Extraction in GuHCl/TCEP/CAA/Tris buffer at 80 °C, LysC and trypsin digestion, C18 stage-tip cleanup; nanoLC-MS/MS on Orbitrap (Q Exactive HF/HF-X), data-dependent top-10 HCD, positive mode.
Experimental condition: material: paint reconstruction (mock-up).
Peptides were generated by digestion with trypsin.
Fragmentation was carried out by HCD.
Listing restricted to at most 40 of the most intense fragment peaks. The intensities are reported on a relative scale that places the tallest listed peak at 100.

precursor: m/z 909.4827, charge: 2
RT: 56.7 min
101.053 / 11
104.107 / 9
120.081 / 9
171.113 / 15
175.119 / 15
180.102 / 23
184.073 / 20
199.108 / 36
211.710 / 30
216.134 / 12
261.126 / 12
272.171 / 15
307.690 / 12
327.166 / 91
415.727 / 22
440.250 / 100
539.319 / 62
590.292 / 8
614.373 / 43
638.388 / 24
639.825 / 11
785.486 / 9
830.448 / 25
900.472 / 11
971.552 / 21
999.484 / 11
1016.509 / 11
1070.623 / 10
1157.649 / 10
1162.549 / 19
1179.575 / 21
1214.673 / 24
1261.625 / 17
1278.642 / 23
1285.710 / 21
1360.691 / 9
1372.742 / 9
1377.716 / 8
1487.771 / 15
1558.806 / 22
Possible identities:
  LM[Oxidation]ANSAGSVADLVEVGIR (prob. 90%)
Modified residues: oxidation on M2
Calculated monoisotopic mass: 1816.9353 Da
Precursor mass error: +8.5 ppm
Intensity explained: 16%
Cleavages seen: 9 of 17
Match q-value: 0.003
Measured neutral mass: 1816.951 Da
Order not shown by the fragments: L1-M2, A3-N4, A10-D11, L12-I17
Ion assignments: 175.119 is y1, 261.126 is b2, 785.486 is y7, 900.472 is precursor-H2O++, 971.552 is y9, 1070.623 is y10, 1157.649 is y11, 1214.673 is y12, 1285.710 is y13, 1372.742 is y14